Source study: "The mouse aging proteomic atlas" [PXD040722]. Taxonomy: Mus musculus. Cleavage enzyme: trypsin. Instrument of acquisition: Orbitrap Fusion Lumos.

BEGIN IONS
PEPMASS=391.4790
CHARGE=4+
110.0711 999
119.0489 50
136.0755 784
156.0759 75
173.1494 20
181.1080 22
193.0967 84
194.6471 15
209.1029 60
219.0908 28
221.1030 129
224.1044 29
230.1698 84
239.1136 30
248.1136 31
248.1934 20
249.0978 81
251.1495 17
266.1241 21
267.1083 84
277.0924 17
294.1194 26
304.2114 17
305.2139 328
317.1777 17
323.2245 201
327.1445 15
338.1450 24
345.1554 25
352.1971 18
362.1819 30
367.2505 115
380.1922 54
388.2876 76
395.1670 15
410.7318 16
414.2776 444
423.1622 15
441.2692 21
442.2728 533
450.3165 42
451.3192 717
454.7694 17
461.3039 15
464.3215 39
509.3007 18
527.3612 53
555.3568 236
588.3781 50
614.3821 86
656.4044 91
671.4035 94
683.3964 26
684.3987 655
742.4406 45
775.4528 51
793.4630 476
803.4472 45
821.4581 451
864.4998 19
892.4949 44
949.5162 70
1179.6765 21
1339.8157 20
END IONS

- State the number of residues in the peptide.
  Peptide length = 8 residues.

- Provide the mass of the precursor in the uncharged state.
  Subtract 1.00728 from the m/z and multiply the result by 4: 1561.887 Da.

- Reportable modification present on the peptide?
  Yes, the peptide has a TMTpro tag on the N-terminus and a TMTpro tag on K8.

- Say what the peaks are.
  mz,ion
451.3192,y1
614.3821,y2
671.4035,y3
742.4406,y4
442.2728,b1
555.3568,b2
684.3987,b3
821.4581,b4
892.4949,b5
949.5162,b6
317.1777,b6^3+
803.4472,b4-H2O
414.2776,a1
527.3612,a2
656.4044,a3
793.4630,a4
864.4998,a5
181.1080,int. HA-CO
209.1029,int. HA
239.1136,int. EH-CO
249.0978,int. EH-H2O
266.1241,int. HAG
267.1083,int. EH
338.1450,int. EHA
362.1819,int. LEH-H2O
380.1922,int. LEH
395.1670,int. EHAG
110.0711,imm(H)
136.0755,imm(Y)
305.2139,tag ion

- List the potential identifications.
  [TMTpro]-HLEHAGYK[TMTpro] - very high

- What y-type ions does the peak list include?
  y1, y2, y3 and y4.

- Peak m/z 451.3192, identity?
  m/z 451.3192 represents y1, namely the last residue (K), charge 1+.

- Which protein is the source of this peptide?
  Phosphomannomutase 2 (Pmm2, Q9Z2M7), residues 191 to 198.

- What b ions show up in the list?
  b1, b2, b3, b4, b5 and b6.